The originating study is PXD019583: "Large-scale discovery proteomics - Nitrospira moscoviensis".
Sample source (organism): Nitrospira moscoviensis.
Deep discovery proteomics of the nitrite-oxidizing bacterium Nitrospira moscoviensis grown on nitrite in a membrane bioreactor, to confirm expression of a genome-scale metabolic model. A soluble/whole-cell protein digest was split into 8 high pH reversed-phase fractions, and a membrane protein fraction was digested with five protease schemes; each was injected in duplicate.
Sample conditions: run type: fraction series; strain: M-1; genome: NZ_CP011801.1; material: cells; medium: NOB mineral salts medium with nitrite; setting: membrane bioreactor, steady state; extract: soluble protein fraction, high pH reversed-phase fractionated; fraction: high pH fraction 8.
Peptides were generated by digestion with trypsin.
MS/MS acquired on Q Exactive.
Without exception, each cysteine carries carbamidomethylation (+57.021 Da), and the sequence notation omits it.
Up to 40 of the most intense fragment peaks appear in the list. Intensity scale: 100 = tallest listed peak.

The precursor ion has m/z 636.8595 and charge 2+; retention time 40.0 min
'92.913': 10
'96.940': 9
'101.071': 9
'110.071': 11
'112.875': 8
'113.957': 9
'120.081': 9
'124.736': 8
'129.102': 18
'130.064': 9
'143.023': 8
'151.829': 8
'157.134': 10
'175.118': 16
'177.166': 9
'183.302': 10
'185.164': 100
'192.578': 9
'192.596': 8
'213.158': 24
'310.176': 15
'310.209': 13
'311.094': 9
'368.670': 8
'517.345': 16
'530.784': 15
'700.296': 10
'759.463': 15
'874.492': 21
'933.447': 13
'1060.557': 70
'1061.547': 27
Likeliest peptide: VIGEDLETLRK
Confidence in the match: 90%
Calculated monoisotopic mass: 1271.7085 Da
Precursor error: -3.2 ppm
Bonds covered: 4 of 10
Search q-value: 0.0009
Source protein: Cation efflux system protein CzcA (czcA, A0A0K2GDU9)
Taxon: Nitrospira moscoviensis
Measured neutral mass: 1271.704 Da
Residues whose order the peaks leave open: V1-I2, G3-E4, L6-E7, T8-K11
Peak labels: y1-H2O at 129.10 | a2 at 185.16 | b2 at 213.16 | y4 at 517.35 | y9^2+ at 530.78 | y6 at 759.46 | y7 at 874.49 | y9 at 1060.56